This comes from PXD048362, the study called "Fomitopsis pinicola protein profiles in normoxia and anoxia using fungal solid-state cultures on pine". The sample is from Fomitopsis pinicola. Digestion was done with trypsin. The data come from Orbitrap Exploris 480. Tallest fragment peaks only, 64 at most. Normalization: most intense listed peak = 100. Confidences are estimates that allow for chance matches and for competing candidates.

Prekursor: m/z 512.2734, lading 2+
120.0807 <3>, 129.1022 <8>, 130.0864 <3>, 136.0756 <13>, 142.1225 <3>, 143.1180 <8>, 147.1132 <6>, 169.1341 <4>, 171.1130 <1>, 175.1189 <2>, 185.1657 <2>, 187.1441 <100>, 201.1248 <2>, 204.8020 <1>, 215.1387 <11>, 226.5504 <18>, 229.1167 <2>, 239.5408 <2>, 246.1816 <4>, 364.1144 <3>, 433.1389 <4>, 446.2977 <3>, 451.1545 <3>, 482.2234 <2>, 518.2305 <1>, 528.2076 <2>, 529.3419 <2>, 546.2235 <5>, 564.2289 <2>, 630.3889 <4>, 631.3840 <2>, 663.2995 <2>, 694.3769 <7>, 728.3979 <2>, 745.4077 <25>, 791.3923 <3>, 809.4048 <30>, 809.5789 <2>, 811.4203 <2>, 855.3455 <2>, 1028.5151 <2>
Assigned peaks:
ion	m/z
y1-H2O	129.1022
y1-NH3	130.0864
y1	147.1132
a2	187.1441
int SL	201.1248
b2	215.1387
int LD	229.1167
y2	246.1816
int DTM(+15.99)	364.1144
y4	446.2977
y6	694.3769
y7-CH4SO	745.4077
y7-H2O	791.3923
y7	809.4048
Sequence: TLDTM(+15.99)SLVK
Estimated confidence: 0.99
Molecular formula: C43H78N10O16S; Precursor error: +0.4 ppm; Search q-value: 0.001; Residues whose order the peaks leave open: T1-L2, T4-M5, S6-L7